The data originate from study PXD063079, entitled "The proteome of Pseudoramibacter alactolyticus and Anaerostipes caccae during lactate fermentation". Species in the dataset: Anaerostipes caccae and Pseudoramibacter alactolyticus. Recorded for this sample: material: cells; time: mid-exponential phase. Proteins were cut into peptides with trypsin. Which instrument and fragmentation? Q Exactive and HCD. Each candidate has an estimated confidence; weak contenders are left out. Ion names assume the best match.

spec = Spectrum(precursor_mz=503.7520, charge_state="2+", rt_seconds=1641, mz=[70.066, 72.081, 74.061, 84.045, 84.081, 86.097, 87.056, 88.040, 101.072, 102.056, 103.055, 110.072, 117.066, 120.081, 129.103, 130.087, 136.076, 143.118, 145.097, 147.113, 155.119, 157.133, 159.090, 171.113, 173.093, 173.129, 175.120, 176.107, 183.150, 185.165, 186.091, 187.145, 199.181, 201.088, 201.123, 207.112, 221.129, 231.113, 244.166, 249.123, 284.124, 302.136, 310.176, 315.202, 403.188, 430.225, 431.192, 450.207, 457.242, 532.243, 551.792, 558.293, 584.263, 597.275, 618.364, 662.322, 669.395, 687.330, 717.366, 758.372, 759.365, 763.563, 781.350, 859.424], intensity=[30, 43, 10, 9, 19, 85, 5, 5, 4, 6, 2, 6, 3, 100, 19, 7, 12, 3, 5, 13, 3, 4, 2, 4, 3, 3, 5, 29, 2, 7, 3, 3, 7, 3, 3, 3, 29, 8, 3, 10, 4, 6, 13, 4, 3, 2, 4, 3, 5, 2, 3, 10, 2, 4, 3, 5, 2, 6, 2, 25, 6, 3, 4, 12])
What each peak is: imm. T at 74.061, imm. E-H2O at 84.045, imm. K-NH3 at 84.081, imm. E at 102.056, imm. F at 120.081, y1-H2O+ at 129.103, y1-NH3+ at 130.087, imm. Y at 136.076, y1+ at 147.113, a2+ at 221.129, b2-H2O+ at 231.113, b2+ at 249.123, TAE-H2O internal at 284.124, TAE internal at 302.136, y2+ at 310.176, b4-H2O+ at 431.192, y3+ at 457.242, b5-H2O+ at 532.243, y4+ at 558.293, y5+ at 687.330, y6+ at 758.372, y7+ at 859.424
Plausible peptides:
* FTAETFYK	fairly confident
Mods: none
Chemical formula: C49H67N9O14
Precursor mass error: +8.6 ppm
Cleavages seen: 7 of 7
Observed mass: 1005.489 Da
Stretches of unproven order: none